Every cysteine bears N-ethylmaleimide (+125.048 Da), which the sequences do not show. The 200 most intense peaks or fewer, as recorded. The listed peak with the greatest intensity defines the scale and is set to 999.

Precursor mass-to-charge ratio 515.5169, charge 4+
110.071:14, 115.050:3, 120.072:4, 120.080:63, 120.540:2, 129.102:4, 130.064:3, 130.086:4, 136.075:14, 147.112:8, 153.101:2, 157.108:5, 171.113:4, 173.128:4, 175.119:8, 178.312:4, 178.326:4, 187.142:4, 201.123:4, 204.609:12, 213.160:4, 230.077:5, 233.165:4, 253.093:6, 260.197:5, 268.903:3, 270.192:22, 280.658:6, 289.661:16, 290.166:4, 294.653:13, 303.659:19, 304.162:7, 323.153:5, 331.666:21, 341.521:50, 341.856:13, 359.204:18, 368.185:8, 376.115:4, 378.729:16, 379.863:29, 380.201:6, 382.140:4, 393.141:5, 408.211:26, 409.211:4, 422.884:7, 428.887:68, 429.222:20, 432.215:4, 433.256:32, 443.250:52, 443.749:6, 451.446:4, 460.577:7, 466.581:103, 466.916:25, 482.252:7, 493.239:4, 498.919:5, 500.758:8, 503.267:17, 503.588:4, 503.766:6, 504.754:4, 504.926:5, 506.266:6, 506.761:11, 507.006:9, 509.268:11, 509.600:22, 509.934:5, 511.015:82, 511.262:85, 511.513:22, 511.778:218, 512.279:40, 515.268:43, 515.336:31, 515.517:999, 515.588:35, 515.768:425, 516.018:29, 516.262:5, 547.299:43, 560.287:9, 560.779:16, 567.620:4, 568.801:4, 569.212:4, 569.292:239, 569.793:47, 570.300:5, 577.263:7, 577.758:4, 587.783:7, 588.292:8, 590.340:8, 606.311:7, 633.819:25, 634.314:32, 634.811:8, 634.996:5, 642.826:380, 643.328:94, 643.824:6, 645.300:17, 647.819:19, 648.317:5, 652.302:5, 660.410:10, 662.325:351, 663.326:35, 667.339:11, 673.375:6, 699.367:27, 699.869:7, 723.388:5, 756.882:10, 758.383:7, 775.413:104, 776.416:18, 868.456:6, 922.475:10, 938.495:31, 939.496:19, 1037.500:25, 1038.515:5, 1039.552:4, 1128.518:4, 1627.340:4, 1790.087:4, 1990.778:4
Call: RLYNDLFDHEQLRPSR
How sure: very high
Chemical formula: C90H139N29O27
Monoisotopic mass: 2058.0395 Da
Error: -0.5 ppm
Explained intensity: 87%
Cleavages seen: 11 of 15
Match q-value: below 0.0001
Measured neutral mass: 2058.038 Da
Specificity: one end was not made by the enzyme
Annotation: 110.071: immonium H, 120.080: immonium F, 136.075: immonium Y, 157.108: y1-18, 175.119: y1, 230.077: int ND, 253.093: int DH, 270.192: b2, 323.153: b5-17(2+), 331.666: b5(2+), 341.521: y8(3+), 341.856: y8(3+)+i, 359.204: y3, 378.729: y6(2+), 379.863: y9(3+), 380.201: y9(3+)+i, 393.141: int YND, 428.887: y10(3+), 429.222: y10(3+)+i, 433.256: b3, 443.250: y7(2+), 443.749: y7(2+)+i, 466.581: y11(3+), 466.916: y11(3+)+i, 503.267: y8-17(2+), 503.766: y8-17(2+)+i, 504.926: y12(3+), 511.015: parent-18(4+), 511.262: parent-17(4+), 511.513: parent-17(4+)+i, 511.778: y8(2+), 512.279: y8(2+)+i, 515.517: parent(4+), 515.768: parent(4+)+i, 516.018: parent(4+)+2i, 547.299: b4, 560.287: y9-18(2+), 560.779: y9-17(2+), 567.620: b13(3+), 569.292: y9(2+), 569.793: y9(2+)+i, 587.783: b9(2+), 633.819: y10-18(2+), 634.314: y10-17(2+), 634.811: y10-17(2+)+i, 642.826: y10(2+), 643.328: y10(2+)+i, 643.824: y10(2+)+2i, 645.300: b5-17, 652.302: b10(2+), 662.325: b5, 663.326: b5+i, 699.367: y11(2+), 699.869: y11(2+)+i, 756.882: y12(2+), 758.383: b6-17, 775.413: b6, 776.416: b6+i, 868.456: y7-17, 922.475: b7, 1037.500: b8

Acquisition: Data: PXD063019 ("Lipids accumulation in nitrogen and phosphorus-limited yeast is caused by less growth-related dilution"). The study covers Yarrowia lipolytica and Rhodotorula toruloides. The sample: strain: IFO0880; material: cells; method: label-free data-dependent acquisition, Orbitrap Fusion Lumos. Cleavage enzyme: trypsin. How were the ions fragmented? By HCD.